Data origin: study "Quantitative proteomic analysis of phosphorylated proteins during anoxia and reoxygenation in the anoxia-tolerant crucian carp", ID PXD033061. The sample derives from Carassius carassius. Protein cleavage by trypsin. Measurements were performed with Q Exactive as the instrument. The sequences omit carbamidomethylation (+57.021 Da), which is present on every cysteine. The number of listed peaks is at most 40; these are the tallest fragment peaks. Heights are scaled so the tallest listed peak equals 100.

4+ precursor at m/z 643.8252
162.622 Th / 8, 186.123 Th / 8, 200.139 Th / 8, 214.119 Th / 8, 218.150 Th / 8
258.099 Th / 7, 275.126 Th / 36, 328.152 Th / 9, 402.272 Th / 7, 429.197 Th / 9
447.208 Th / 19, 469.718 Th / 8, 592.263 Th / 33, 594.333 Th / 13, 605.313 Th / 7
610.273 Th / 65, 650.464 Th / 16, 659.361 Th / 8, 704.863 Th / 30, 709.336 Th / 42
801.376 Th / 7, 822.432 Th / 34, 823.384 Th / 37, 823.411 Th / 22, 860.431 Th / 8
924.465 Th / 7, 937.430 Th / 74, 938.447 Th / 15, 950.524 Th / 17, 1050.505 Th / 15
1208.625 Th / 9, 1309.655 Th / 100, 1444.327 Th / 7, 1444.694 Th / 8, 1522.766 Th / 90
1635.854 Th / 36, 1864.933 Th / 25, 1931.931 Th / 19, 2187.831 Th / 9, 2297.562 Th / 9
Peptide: HHATYVNNLNVTEEKYQEALAK [0.99]
Modified residues: none
Elemental formula: C113H174N32O37
Monoisotopic mass: 2571.2718 Da
Error: -0.0 ppm
Bonds covered: 15 of 21
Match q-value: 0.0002
Observed mass: 2571.272 Da
Order taken from the database: A3-T4, Q17-E18, A19-L20, A21-K22
What each peak is: 186.123 [internal-VN-CO], 200.139 [y2-H2O], 214.119 [internal-VN], 218.150 [y2], 275.126 [b2], 328.152 [b3-H2O], 402.272 [y4], 429.197 [b4-H2O], 447.208 [b4], 592.263 [b5-H2O], 610.273 [b5], 659.361 [y6], 704.863 [y12^2], 709.336 [b6], 822.432 [y7], 823.384 [b7], 937.430 [b8], 950.524 [y8], 1050.505 [b9], 1208.625 [y10], 1309.655 [y11], 1522.766 [y13], 1635.854 [y14]